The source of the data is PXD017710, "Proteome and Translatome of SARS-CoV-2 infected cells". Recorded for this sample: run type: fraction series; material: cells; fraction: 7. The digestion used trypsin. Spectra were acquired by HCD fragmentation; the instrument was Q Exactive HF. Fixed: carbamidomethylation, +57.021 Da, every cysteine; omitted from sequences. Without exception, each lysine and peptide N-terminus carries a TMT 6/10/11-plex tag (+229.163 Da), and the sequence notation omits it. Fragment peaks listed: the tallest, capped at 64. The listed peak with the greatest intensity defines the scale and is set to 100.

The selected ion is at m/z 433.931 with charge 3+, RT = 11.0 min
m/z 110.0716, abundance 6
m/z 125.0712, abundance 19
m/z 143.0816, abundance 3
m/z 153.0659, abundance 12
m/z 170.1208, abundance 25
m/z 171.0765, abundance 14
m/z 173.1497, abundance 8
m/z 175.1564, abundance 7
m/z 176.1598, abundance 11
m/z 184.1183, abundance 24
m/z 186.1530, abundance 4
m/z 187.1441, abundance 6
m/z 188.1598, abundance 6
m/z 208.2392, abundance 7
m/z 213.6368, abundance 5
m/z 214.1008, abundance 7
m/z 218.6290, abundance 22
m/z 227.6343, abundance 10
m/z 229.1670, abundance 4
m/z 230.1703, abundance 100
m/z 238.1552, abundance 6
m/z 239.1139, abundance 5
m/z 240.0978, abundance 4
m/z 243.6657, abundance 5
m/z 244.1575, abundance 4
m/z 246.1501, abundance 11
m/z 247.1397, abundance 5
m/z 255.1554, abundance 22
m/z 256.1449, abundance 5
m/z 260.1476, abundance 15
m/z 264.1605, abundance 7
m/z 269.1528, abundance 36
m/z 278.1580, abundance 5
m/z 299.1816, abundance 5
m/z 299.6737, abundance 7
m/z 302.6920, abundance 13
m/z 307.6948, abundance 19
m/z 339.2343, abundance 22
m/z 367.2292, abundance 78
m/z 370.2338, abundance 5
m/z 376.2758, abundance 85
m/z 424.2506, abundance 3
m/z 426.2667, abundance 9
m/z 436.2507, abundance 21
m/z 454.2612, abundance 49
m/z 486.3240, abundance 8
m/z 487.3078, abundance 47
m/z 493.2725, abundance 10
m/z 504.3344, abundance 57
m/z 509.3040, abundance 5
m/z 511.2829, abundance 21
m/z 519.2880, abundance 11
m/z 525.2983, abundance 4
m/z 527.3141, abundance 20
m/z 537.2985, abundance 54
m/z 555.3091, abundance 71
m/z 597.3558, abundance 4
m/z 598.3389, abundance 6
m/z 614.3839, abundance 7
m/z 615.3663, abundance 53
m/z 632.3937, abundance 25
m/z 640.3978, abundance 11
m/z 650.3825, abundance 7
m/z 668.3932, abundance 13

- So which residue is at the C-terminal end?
  K = lysine.

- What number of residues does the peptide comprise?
  Length: 7 residues.

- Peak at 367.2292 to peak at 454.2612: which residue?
  Gap 87.0320: serine (S), residue mass 87.0320.

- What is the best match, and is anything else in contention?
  {"HSTIQQK": "99%"}

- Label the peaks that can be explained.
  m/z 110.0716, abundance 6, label imm(H)
m/z 125.0712, abundance 19, label ?
m/z 143.0816, abundance 3, label ?
m/z 153.0659, abundance 12, label ?
m/z 170.1208, abundance 25, label ?
m/z 171.0765, abundance 14, label ?
m/z 173.1497, abundance 8, label ?
m/z 175.1564, abundance 7, label ?
m/z 176.1598, abundance 11, label ?
m/z 184.1183, abundance 24, label b(1)^2
m/z 186.1530, abundance 4, label ?
m/z 187.1441, abundance 6, label ?
m/z 188.1598, abundance 6, label ?
m/z 208.2392, abundance 7, label ?
m/z 213.6368, abundance 5, label ?
m/z 214.1008, abundance 7, label ?
m/z 218.6290, abundance 22, label b(2)-18^2
m/z 227.6343, abundance 10, label b(2)^2
m/z 229.1670, abundance 4, label ?
m/z 230.1703, abundance 100, label tag ion
m/z 238.1552, abundance 6, label ?
m/z 239.1139, abundance 5, label ?
m/z 240.0978, abundance 4, label ?
m/z 243.6657, abundance 5, label ?
m/z 244.1575, abundance 4, label y(2)-17^2
m/z 246.1501, abundance 11, label ?
m/z 247.1397, abundance 5, label ?
m/z 255.1554, abundance 22, label ?
m/z 256.1449, abundance 5, label ?
m/z 260.1476, abundance 15, label ?
m/z 264.1605, abundance 7, label ?
m/z 269.1528, abundance 36, label b(3)-18^2
m/z 278.1580, abundance 5, label b(3)^2
m/z 299.1816, abundance 5, label ?
m/z 299.6737, abundance 7, label ?
m/z 302.6920, abundance 13, label ?
m/z 307.6948, abundance 19, label ?
m/z 339.2343, abundance 22, label a(1)
m/z 367.2292, abundance 78, label b(1)
m/z 370.2338, abundance 5, label ?
m/z 376.2758, abundance 85, label y(1)
m/z 424.2506, abundance 3, label ?
m/z 426.2667, abundance 9, label a(2)
m/z 436.2507, abundance 21, label b(2)-18
m/z 454.2612, abundance 49, label b(2)
m/z 486.3240, abundance 8, label y(2)-18
m/z 487.3078, abundance 47, label y(2)-17
m/z 493.2725, abundance 10, label ?
m/z 504.3344, abundance 57, label y(2)
m/z 509.3040, abundance 5, label ?
m/z 511.2829, abundance 21, label ?
m/z 519.2880, abundance 11, label ?
m/z 525.2983, abundance 4, label ?
m/z 527.3141, abundance 20, label a(3)
m/z 537.2985, abundance 54, label b(3)-18
m/z 555.3091, abundance 71, label b(3)
m/z 597.3558, abundance 4, label ?
m/z 598.3389, abundance 6, label ?
m/z 614.3839, abundance 7, label y(3)-18
m/z 615.3663, abundance 53, label y(3)-17
m/z 632.3937, abundance 25, label y(3)
m/z 640.3978, abundance 11, label a(4)
m/z 650.3825, abundance 7, label b(4)-18
m/z 668.3932, abundance 13, label b(4)